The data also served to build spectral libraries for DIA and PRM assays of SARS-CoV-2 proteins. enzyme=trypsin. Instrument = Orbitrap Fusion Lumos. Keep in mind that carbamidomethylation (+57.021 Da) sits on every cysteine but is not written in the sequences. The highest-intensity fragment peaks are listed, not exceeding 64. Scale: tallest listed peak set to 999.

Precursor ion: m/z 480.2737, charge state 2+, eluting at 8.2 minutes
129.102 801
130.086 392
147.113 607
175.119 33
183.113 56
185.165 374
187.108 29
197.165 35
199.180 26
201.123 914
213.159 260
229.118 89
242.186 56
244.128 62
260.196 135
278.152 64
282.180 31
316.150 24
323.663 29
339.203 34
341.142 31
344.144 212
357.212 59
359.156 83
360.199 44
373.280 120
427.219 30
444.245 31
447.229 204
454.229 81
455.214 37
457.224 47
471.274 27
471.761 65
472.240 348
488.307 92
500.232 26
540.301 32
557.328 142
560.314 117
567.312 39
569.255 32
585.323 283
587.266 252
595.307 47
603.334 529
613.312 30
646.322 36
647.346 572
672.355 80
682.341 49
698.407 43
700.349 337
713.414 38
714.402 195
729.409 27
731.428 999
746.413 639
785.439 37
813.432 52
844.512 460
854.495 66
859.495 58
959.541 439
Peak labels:
mz,ion
147.113,y1 +K
260.196,y2 +I
373.280,y3 +L
488.307,y4 +D
603.334,y5 +D
731.428,y6 +K
844.512,y7 +L
229.118,b2 +DL
357.212,b3 +K
472.240,b4 +D
587.266,b5 +D
700.349,b6 +L
813.432,b7 +I
129.102,y1-H2O
130.086,y1-NH3
242.186,y2-H2O
585.323,y5-H2O
713.414,y6-H2O
714.402,y6-NH3
339.203,b3-H2O
454.229,b4-H2O
455.214,b4-NH3
569.255,b5-H2O
682.341,b6-H2O
201.123,a2
444.245,a4
672.355,a6
785.439,a7
471.761,precursor-NH3++
959.541,precursor
244.128,internal KD
344.144,internal DDL
359.156,internal KDD
Top candidate: DLKDDLIK (99%)
Mods: none | Error: -0.7 ppm | Intensity explained: 71% | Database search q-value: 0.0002 | Order taken from the database: none